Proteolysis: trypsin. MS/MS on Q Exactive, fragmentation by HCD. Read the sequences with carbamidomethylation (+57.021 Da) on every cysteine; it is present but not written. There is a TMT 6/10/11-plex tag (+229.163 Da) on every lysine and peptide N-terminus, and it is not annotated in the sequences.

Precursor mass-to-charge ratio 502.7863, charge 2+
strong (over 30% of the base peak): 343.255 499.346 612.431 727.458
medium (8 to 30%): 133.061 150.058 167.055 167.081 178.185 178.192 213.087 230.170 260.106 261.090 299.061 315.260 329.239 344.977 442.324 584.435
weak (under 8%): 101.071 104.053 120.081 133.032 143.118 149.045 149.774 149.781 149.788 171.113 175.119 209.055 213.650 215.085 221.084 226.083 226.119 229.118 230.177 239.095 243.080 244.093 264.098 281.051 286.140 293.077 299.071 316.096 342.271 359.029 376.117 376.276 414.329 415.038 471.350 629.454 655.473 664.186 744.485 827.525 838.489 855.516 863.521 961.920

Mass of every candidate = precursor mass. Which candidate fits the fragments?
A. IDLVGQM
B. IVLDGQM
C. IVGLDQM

Option C. The b and y ions that match come to 4 for A, 5 for B and 7 for C.

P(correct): 99%
Peaks accounted for: 150.058 = y_1 +M; 343.255 = b_1 +I; 442.324 = b_2 +V; 499.346 = b_3 +G; 612.431 = b_4 +L; 727.458 = b_5 +D; 855.516 = b_6 +Q; 260.106 = y_2-H2O; 261.090 = y_2-NH3; 376.117 = y_3-NH3; 838.489 = b_6-NH3; 315.260 = a_1; 414.329 = a_2; 471.350 = a_3; 584.435 = a_4; 827.525 = a_6; 143.118 = internal GL-CO; 171.113 = internal GL; 229.118 = internal LD; 244.093 = internal DQ; 286.140 = internal GLD; 101.071 = Imm-Q; 104.053 = Imm-M; 230.170 = intact tag